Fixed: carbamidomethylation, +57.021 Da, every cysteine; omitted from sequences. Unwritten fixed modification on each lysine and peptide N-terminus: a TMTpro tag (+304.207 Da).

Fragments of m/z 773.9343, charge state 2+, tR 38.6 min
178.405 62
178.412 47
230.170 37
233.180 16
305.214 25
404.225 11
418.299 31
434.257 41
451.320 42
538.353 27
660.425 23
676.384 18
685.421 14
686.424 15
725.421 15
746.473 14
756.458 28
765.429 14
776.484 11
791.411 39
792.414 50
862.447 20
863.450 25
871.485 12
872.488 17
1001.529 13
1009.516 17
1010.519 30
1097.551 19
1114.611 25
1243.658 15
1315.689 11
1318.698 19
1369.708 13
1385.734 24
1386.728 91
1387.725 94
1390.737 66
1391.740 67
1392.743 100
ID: ELEDAFSK
Confidence in the match: confident
Could also be: none in contention
Chemical formula: C57[13C]14H113N11[15N]4O22
Calculated mass: 1545.8536 Da
Precursor error: +0.3 ppm
Intensity explained: 23%
Bond coverage: 6 of 7
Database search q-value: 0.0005
Observed mass: 1545.854 Da
Residues whose order the peaks leave open: L2-E3
Marked peaks: 305.214 is tag ion | 434.257 is b1 | 451.320 is y1 | 538.353 is y2 | 676.384 is b3 | 685.421 is y3 | 756.458 is y4 | 791.411 is b4 | 862.447 is b5 | 871.485 is y5 | 1009.516 is b6

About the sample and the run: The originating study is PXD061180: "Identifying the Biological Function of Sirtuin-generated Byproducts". Organism of origin: Homo sapiens. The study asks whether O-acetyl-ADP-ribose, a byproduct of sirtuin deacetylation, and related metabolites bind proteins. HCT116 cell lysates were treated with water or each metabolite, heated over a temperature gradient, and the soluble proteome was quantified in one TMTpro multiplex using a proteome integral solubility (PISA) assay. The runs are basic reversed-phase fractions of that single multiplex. Proteins were cut into peptides with trypsin. The fragmentation method was HCD, and the measurements were made on Orbitrap Fusion Lumos.